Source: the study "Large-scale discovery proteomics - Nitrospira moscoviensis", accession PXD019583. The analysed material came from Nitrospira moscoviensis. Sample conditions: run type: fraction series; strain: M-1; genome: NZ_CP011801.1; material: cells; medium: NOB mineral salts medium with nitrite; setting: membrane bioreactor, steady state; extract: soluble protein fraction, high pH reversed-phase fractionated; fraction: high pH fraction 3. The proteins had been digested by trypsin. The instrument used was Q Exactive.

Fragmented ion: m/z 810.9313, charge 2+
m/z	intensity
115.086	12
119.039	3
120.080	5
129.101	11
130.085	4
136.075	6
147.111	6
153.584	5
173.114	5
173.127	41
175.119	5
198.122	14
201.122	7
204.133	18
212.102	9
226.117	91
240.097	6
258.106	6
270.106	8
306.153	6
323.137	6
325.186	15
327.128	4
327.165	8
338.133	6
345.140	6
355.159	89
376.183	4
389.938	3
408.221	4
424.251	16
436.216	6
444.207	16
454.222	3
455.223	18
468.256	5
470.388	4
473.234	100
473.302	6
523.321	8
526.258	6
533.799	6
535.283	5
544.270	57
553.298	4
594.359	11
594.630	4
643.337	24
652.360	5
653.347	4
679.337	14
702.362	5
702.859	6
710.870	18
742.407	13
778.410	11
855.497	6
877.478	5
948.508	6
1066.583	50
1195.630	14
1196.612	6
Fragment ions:
473.234: y5+
226.117: internal PQ
355.159: internal PQE
544.270: y6+
1066.583: y11+
173.127: a2+
643.337: y7+
204.133: y2+
455.223: y5-H2O+
710.870: y14++
424.251: internal PNLV
325.186: internal VPQ
1195.630: y12+
679.337: internal PQEPNL
198.122: internal PQ-CO
742.407: y8+
594.359: internal PNLVVA
129.101: y1-H2O+
212.102: internal PN
270.106: internal PGD
523.321: internal PNLVV
201.122: b2+
258.106: internal QE
240.097: internal QE-H2O
702.859: y14-NH3++ isotope
533.799: y11++
855.497: y9+
526.258: y6-H2O+
147.111: y1+
702.362: y14-NH3++
408.221: b4-H2O+
376.183: y4+
653.347: y13-H2O++
130.085: y1-NH3+
327.128: internal PGDG
Possible peptides:
1. TVPQEPNLVVAPGDGK, probability 99%
PTMs: none
Intensity explained: 82%
Cleavages seen: 11 of 15
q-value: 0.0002
Taxon: Nitrospira moscoviensis
Order taken from the database: T1-V2, P3-Q4, P6-N7, G13-D14